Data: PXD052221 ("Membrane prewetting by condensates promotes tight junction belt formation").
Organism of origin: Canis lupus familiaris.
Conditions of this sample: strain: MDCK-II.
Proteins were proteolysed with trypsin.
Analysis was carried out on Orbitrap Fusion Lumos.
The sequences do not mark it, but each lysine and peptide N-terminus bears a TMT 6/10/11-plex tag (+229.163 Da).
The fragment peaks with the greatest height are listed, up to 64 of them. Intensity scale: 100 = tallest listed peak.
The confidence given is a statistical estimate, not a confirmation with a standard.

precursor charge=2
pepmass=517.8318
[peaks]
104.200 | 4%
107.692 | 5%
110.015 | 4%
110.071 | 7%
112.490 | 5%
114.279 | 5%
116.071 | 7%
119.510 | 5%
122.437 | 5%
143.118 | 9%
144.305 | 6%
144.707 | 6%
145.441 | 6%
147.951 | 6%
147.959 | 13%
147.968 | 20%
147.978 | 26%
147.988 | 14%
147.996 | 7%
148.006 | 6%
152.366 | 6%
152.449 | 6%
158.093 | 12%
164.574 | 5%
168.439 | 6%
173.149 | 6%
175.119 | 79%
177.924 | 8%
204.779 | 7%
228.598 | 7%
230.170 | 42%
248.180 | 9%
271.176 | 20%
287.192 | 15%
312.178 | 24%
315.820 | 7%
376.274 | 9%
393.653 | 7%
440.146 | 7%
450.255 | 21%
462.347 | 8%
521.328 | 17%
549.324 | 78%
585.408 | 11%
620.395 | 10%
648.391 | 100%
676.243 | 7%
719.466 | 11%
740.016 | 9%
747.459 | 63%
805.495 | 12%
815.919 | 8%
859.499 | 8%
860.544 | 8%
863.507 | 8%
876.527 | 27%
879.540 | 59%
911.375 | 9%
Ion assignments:
y1 +R	175.119
y5	585.408
b1 +G	287.192
b2 +Y	450.255
b3 +V	549.324
b4 +V	648.391
b5 +V	747.459
b6 +L	860.544
y1-NH3	158.093
y2-NH3	271.176
a3	521.328
a4	620.395
a5	719.466
cleaved tag	230.170
Matches:
#1 GYVVVLR, 95%
Mods: only the fixed ones
Explained intensity: 53%
Backbone bonds with an ion: 6 of 6
Source protein: Essential for reactive oxygen species protein (CYBC1, A0A8C0Q6S1)
Measured neutral mass: 1033.649 Da